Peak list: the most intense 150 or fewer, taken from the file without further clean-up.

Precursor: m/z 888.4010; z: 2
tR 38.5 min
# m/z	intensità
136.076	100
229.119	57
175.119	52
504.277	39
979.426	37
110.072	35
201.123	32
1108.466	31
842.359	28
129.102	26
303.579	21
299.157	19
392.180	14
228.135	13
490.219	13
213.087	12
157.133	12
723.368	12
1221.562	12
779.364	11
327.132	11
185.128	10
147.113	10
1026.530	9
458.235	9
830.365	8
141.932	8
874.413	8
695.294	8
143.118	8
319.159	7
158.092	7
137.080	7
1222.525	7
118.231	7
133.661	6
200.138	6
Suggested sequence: VEYYLEHFEEFDR
How sure: 0.99
Modifications: none
Molecular formula: C83H110N18O26
Theoretical neutral mass: 1774.7839 Da
Matched intensity: 65%
Protein match: Vitamin B12-dependent ribonucleoside-diphosphate reductase (rnr, E7FHX6)
Protein positions: 176-188
Species: Pyrococcus furiosus
Observed mass: 1774.787 Da
Residues the ladder does not order: V1-E2, E9-D12
Identified fragments:
110.072 → imm H
136.076 → imm Y
137.080 → imm Y isotope
158.092 → y1-17
175.119 → y1
201.123 → a2
229.119 → b2
327.132 → int. YY
392.180 → b3
490.219 → y7^2
695.294 → y5
779.364 → b6-18
830.365 → y12-17^2
842.359 → y6
979.426 → y7
1108.466 → y8
1221.562 → y9

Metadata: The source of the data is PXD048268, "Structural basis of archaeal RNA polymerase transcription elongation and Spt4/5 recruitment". In terms of species, the sample is from Pyrococcus furiosus. Recorded for this sample: material: His-tag affinity eluate from cell lysate; genotype: His-tagged rpoD (RNA polymerase subunit D); treatment: pulldown bait: His-tagged RNA polymerase; time: 12 hours growth; medium: half-strength SME with yeast extract, peptone, pyruvate; setting: 95 °C, anaerobic. Enzymatic digestion was performed using trypsin. Mass spectrometer: Q Exactive HF.